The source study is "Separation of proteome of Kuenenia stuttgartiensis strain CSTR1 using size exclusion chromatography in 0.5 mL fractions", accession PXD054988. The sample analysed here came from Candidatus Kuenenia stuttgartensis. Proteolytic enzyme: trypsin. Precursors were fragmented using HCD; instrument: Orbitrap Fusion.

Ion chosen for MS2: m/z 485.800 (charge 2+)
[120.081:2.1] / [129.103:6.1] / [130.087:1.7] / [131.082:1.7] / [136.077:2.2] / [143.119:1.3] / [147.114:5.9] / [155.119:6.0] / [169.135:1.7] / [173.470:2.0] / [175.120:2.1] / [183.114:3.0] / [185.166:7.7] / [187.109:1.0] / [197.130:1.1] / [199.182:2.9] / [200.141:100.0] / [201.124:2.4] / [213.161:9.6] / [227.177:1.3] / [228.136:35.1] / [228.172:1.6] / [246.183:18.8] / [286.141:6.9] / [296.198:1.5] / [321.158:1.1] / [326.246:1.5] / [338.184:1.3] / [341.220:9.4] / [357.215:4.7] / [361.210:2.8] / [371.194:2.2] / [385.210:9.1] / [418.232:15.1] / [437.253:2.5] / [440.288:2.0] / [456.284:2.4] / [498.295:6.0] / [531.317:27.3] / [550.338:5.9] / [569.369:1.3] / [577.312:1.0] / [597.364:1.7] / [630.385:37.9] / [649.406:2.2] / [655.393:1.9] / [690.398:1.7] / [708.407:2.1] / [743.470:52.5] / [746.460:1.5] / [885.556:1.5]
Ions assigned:
147.114 y1
246.183 y2
361.210 y3
418.232 y4
531.317 y5
630.385 y6
743.470 y7
228.136 b2
341.220 b3
440.288 b4
129.103 y1-H2O
130.087 y1-NH3
228.172 y2-H2O
200.141 a2
185.166 internal-IV-CO
199.182 internal-LI-CO
213.161 internal-IV
227.177 internal-LI
286.141 internal-IGD
326.246 internal-LIV
385.210 internal-VIGD
Potential peptides: {"(cam)-GLIVIGDVK": "moderate, 65%"}
Measured neutral mass: 969.585 Da